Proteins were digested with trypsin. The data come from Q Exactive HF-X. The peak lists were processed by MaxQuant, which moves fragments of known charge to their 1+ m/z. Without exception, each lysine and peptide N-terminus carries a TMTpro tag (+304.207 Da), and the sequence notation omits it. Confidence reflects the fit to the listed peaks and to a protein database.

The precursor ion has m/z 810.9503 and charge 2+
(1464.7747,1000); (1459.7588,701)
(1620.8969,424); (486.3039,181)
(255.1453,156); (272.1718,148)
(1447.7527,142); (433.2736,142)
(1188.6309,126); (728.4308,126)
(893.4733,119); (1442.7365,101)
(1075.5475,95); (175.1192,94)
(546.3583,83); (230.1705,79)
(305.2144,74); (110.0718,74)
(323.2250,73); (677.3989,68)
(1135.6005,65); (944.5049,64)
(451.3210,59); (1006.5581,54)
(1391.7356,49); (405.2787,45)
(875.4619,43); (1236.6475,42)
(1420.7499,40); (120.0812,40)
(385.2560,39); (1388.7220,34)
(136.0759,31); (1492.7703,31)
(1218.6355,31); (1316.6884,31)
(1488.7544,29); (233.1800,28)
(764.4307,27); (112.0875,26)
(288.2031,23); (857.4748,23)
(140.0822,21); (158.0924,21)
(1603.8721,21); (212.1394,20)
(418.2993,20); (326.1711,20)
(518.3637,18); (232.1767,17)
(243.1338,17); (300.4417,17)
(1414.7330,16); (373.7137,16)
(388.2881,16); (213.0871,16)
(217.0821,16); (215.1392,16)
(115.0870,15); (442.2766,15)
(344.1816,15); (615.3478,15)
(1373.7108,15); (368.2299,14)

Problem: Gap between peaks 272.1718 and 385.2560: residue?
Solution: Gap of 113.0842 observed, consistent with residue mass 113.0841 for leucine or isoleucine (L/I).

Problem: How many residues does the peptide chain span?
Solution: Number of residues: 11.

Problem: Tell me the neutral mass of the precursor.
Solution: It is 1619.886 Da, since (m/z − 1.00728) × 2 gives that value.

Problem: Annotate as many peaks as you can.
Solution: 112.0875 is imm R-NH3, 158.0924 is y1-NH3, 175.1192 is y1, 255.1453 is y2-NH3, 272.1718 is y2, 305.2144 is whole tag, 326.1711 is LET-H2O internal, 344.1816 is LET internal, 368.2299 is y3-NH3, 385.2560 is y3, 405.2787 is a1, 433.2736 is b1, 486.3039 is y4, 518.3637 is a2, 546.3583 is b2, 615.3478 is y5, 677.3989 is b3, 728.4308 is y6, 764.4307 is b4, 857.4748 is y7, 875.4619 is b5-H2O, 893.4733 is b5, 944.5049 is y8, 1006.5581 is b6, 1075.5475 is y9, 1135.6005 is b7, 1188.6309 is y10, 1218.6355 is b8-H2O, 1236.6475 is b8, 1620.8969 is parent

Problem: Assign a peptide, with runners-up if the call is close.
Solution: QLMSELETLPR, near certain, 99%